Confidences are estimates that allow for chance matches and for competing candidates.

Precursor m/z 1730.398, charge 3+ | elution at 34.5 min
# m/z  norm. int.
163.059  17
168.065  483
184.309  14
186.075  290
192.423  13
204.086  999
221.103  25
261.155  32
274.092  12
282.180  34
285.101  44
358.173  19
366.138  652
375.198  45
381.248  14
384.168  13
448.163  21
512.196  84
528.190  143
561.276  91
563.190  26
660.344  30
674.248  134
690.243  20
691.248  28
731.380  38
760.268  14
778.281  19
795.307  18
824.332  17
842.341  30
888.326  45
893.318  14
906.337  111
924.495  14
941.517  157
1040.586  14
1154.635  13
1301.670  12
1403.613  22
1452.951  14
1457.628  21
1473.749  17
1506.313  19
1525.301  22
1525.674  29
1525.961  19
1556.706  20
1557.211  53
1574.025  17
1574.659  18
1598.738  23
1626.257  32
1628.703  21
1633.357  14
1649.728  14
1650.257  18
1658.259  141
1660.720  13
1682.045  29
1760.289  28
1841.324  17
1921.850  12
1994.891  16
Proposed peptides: unassigned

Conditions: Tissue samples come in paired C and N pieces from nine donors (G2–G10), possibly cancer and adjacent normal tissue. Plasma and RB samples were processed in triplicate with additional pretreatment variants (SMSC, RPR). Cleavage enzyme: trypsin. Acquired with HCD fragmentation.